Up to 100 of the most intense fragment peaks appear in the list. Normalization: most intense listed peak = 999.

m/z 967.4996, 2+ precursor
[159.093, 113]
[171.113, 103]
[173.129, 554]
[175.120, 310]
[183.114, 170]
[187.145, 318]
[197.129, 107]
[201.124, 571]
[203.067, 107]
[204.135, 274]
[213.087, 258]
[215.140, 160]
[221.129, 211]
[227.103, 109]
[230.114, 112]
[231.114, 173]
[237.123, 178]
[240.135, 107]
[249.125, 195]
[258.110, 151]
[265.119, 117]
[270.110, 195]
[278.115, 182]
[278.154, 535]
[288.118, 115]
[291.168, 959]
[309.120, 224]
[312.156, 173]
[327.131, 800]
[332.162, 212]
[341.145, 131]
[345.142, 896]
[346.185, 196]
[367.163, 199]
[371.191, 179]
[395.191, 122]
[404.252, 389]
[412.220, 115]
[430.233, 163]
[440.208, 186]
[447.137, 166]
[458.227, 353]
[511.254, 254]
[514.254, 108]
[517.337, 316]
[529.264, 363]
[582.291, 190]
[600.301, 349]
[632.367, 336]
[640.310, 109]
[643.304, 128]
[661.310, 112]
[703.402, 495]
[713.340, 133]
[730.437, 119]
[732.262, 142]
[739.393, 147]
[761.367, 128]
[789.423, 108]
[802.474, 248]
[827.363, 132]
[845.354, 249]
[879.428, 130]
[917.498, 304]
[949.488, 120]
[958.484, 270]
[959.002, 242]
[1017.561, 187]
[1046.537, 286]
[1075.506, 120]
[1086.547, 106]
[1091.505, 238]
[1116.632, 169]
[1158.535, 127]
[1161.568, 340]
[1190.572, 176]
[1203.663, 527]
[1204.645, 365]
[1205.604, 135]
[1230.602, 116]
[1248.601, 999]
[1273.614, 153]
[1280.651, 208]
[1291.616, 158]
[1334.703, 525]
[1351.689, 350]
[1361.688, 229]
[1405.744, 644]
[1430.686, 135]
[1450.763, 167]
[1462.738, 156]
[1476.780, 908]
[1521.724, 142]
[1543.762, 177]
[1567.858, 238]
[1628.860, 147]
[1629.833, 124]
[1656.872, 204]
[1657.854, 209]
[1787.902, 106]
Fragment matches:
b(3)-H2O: 270.110
y(2): 278.154
b(3): 288.118
b(4)-H2O: 327.131
b(4): 345.142
a(5): 430.233
b(5): 458.227
b(6)-H2O: 511.254
b(6): 529.264
b(7)-H2O: 582.291
b(7): 600.301
y(8): 1017.561
y(9): 1116.632
y(10): 1203.663
y(11): 1334.703
y(12): 1405.744
b(14): 1430.686
y(13): 1476.780
b(15): 1543.762
b(17): 1787.902
What it could be:
1. [+42.0106]-SGTGIAAMSVMRPELIMK (prob. 70%)
Observed mass: 1932.985 Da

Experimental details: The sample was prepared from Bombyx mori. Conditions of this sample: material: whole animal; time: pupa, day 3 post-pupation; stage: pupa. Peptides were produced with trypsin as the protease. Recorded with HCD fragmentation (instrument: Orbitrap Exploris 480).